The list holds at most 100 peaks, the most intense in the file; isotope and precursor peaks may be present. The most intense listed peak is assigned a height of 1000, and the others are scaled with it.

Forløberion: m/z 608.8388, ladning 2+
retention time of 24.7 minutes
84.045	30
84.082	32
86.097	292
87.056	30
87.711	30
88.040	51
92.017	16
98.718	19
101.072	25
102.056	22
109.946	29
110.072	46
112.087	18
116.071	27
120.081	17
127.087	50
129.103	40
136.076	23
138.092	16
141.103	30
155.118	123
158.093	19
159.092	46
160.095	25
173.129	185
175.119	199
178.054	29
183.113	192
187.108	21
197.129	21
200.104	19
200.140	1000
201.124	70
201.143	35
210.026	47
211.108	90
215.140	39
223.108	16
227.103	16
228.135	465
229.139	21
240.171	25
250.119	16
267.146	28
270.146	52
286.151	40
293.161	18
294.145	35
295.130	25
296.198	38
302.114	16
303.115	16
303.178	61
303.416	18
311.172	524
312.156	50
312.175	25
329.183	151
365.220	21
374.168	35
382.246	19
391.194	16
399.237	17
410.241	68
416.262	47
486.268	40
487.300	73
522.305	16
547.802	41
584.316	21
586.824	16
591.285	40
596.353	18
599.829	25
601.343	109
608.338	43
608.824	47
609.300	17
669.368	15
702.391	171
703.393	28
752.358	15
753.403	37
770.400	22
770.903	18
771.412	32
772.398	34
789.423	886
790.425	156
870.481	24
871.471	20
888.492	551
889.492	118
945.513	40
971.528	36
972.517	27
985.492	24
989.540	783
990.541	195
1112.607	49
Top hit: NLTVSTNALQR, probability 99%
Chemical formula: C50H89N17O18
Theoretical neutral mass: 1215.6571 Da
Mass error: +4.8 ppm
Intensity explained: 82%
Backbone bonds with an ion: 9 of 10
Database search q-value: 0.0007
Precursor neutral mass: 1215.663 Da
Stretches of unproven order: N1-L2
Annotated peaks:
175.119	y_1
303.178	y_2
416.262	y_3
487.300	y_4
601.343	y_5
702.391	y_6
789.423	y_7
888.492	y_8
989.540	y_9
228.135	b_2
329.183	b_3
158.093	y_1-NH3
286.151	y_2-NH3
399.237	y_3-NH3
584.316	y_5-NH3
771.412	y_7-H2O
772.398	y_7-NH3
870.481	y_8-H2O
871.471	y_8-NH3
971.528	y_9-H2O
972.517	y_9-NH3
486.268	y_9-H2O^2
211.108	b_2-NH3
311.172	b_3-H2O
312.156	b_3-NH3
410.241	b_4-H2O
87.056	a_1
200.140	a_2
599.829	precursor-H2O^2
173.129	internal TV-CO
183.113	internal TV-H2O
187.108	internal VS
197.129	internal LT-H2O
201.124	internal TV
215.140	internal LT
374.168	internal STNA
84.045	imm Q-NH3
86.097	imm L/I
101.072	imm Q
112.087	imm R-NH3
201.143	a_2 isotope
229.139	b_2 isotope
312.175	b_3-H2O isotope
703.393	y_6 isotope
790.425	y_7 isotope
889.492	y_8 isotope
990.541	y_9 isotope

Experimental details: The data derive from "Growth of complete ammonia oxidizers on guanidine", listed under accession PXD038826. The sample is from Candidatus Nitrospira inopinata. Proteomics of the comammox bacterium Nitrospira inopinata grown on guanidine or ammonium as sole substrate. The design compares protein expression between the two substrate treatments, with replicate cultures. Peptides were produced with trypsin as the protease. Instrument: Q Exactive HF (fragmentation by HCD).